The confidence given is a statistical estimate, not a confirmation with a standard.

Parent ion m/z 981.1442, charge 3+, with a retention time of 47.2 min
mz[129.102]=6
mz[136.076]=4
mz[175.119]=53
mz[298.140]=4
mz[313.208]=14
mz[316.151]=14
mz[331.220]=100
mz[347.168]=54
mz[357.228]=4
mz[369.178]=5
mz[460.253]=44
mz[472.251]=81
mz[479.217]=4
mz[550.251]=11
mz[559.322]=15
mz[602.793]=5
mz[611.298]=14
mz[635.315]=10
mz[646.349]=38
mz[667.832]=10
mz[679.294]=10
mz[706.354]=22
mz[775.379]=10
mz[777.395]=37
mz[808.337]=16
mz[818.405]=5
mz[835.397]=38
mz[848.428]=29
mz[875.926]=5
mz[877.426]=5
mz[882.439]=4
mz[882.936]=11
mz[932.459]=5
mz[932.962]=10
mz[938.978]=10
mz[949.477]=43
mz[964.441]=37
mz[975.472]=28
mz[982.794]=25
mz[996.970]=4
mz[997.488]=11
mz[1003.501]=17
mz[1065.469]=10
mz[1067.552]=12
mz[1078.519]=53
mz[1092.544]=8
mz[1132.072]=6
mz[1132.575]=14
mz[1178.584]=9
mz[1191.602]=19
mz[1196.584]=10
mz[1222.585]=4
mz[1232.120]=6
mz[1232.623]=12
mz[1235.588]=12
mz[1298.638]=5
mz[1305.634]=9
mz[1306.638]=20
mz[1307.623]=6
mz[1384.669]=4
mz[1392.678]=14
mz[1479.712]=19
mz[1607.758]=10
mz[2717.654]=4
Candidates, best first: {"RVTDYAEEKEIQSSNLETAMSVIGDR": "very strong, 99%"}
PTMs: none
Elemental formula: C122H201N35O47S
Error: -0.9 ppm
Backbone bonds with an ion: 22 of 25
Observed mass: 2940.411 Da
Residues the ladder does not order: R1-T3, G24-D25
Annotation: {"136.08": "Imm-Y", "175.12": "y1", "298.14": "internal VTD-H2O", "316.15": "internal VTD", "347.17": "y3", "357.23": "b3", "460.25": "y4", "472.25": "b4", "479.22": "internal VTDY", "559.32": "y5", "611.30": "b10(2+)", "635.32": "b5", "646.35": "y6", "667.83": "b11(2+)", "706.35": "b6", "775.38": "b13(2+)", "777.40": "y7", "835.40": "b7", "848.43": "y8", "875.93": "b15(2+)", "932.46": "b16(2+)", "932.96": "b16(2+) M+1", "949.48": "y9", "964.44": "b8", "975.47": "precursor-NH3(3+)", "996.97": "b17(2+)", "1078.52": "y10", "1092.54": "b9", "1191.60": "y11", "1235.59": "y22(2+)", "1305.63": "y12", "1384.67": "y25-NH3(2+)", "1392.68": "y13", "1479.71": "y14", "1607.76": "y15"}

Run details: Derived from Homo sapiens. The data were collected using HCD fragmentation.